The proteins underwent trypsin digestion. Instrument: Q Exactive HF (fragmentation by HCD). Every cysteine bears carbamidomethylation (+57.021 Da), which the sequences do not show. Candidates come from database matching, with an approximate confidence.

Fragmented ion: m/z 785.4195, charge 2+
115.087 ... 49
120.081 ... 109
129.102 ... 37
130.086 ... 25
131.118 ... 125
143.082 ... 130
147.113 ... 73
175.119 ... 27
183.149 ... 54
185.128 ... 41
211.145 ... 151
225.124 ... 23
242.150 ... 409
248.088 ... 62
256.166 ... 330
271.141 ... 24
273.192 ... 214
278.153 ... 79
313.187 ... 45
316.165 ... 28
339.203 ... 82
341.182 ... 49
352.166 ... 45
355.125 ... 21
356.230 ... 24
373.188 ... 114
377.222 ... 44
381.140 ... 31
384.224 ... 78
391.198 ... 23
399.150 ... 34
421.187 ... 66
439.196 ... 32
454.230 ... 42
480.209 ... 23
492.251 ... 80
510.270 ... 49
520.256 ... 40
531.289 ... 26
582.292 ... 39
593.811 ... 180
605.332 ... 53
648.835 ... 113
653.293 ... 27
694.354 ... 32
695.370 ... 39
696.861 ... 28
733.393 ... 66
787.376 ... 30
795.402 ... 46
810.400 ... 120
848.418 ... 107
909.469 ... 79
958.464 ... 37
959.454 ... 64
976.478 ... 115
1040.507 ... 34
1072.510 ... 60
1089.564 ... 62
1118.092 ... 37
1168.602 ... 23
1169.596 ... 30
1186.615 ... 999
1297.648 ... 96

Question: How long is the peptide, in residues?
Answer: Residues: 14.

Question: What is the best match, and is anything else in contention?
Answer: AALQPLQDQLDVMK - 0.99

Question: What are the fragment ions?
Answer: 147.113 = y1, 278.153 = y2, 377.222 = y3, 492.251 = y4, 605.332 = y5, 733.393 = y6, 848.418 = y7, 976.478 = y8, 1089.564 = y9, 1186.615 = y10, 593.811 = y10(2+), 143.082 = b2, 256.166 = b3, 384.224 = b4, 129.102 = y1-H2O, 130.086 = y1-NH3, 958.464 = y8-H2O, 959.454 = y8-NH3, 1168.602 = y10-H2O, 1169.596 = y10-NH3, 1297.648 = y11-NH3, 648.835 = y11-H2O(2+), 115.087 = a2, 356.230 = a4, 183.149 = int(PL-CO), 185.128 = int(AL), 211.145 = int(PL), 242.150 = int(LQ), 313.187 = int(ALQ), 339.203 = int(LQP), 454.230 = int(PLQD), 582.292 = int(PLQDQ), 695.370 = int(PLQDQL)

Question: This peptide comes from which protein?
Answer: Slr1301 protein (slr1301, P72839), residues 509 to 522.

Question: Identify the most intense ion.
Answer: m/z 1186.615 corresponds to y10, i.e. the last 10 residues (PLQDQLDVMK), charge 1+.

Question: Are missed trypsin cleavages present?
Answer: Zero missed sites.